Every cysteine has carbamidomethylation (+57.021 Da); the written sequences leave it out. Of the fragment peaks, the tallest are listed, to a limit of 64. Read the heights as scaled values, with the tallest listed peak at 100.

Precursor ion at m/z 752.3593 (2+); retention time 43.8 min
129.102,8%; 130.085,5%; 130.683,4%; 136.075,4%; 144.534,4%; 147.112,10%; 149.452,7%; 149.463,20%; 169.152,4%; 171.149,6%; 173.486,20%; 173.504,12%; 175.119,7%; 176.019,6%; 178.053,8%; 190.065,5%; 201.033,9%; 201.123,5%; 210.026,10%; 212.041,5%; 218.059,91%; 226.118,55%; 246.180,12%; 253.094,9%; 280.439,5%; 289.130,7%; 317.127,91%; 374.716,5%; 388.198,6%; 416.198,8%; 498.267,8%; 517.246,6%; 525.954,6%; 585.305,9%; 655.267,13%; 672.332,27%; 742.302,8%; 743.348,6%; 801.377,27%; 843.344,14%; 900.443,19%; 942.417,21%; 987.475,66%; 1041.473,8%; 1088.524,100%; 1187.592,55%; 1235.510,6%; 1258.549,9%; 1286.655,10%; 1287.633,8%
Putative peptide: GCVVTSVESSHDVK [high, 99%]
Chemical formula: C61H102N18O24S | Cleavages seen: 11 of 13 | Protein: Pleckstrin (Plek, Q9JHK5) | Protein positions: 294-307 | Measured neutral mass: 1502.704 Da | Residues the ladder does not order: G1-C2, H11-D12
What each peak is:
129.102	y_1-H2O
130.085	y_1-NH3
147.112	y_1
190.065	a_2
201.123	int. VT
218.059	b_2
246.180	y_2
253.094	int. HD
289.130	a_3
317.127	b_3
416.198	b_4
498.267	y_4
517.246	b_5
585.305	y_5
672.332	y_6
743.348	parent-H2O^2
801.377	y_7
900.443	y_8
987.475	y_9
1088.524	y_10
1187.592	y_11
1258.549	b_12
1286.655	y_12

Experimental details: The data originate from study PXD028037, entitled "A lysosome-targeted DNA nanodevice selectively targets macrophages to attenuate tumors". Sample origin: Mus musculus. Protease for the digest: trypsin. The instrument was Orbitrap Fusion Lumos, and the fragmentation method was HCD.